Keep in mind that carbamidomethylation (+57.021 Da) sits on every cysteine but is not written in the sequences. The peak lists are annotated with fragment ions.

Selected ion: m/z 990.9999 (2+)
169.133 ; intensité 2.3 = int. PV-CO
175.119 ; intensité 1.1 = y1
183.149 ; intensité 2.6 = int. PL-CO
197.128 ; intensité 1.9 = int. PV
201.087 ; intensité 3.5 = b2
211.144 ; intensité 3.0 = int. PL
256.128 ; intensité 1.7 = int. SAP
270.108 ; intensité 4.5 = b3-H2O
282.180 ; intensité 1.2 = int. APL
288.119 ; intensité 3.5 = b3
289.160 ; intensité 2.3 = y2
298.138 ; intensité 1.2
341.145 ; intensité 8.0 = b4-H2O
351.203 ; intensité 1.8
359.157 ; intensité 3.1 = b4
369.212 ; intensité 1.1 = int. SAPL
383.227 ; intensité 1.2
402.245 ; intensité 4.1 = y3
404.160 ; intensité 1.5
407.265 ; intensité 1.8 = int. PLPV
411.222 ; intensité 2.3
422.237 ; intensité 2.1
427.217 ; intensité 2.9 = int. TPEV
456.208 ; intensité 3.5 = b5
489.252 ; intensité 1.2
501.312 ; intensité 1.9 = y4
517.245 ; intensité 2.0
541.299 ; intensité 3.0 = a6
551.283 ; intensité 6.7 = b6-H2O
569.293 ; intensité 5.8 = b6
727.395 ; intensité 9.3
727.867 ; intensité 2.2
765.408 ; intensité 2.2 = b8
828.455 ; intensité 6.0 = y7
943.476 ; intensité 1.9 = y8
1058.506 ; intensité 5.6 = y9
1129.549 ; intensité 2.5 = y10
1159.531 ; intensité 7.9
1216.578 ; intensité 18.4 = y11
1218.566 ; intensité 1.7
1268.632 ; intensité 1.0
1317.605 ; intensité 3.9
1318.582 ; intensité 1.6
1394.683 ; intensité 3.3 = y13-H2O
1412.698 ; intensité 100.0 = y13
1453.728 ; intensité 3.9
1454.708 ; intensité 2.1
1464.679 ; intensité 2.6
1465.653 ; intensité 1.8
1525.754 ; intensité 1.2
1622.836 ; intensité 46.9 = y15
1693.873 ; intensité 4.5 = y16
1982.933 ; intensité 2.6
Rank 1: AESAPLPVSADDTPEVLNR
Certainty: firm, 99%
Alternatives: none
Calculated monoisotopic mass: 1979.9800 Da
Precursor mass error: +2.6 ppm
Bond coverage: 14 of 18
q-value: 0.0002
Source protein: Phosphatidate cytidylyltransferase 2 (CDS2, O95674)
Protein positions: 39-57
Order not fixed by the main ion series: A1-E2, P7-V8, T13-E15

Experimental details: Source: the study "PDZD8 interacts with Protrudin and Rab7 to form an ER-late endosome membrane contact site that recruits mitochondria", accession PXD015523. Derived from Homo sapiens. Sample conditions: strain: HCT116; material: cells; treatment: DSP crosslinking; extract: immunoprecipitation, on-bead tryptic digest. Protein cleavage by trypsin. The measurements were made on Q Exactive Plus. The peak lists were processed by MaxQuant, which moves fragments of known charge to their 1+ m/z.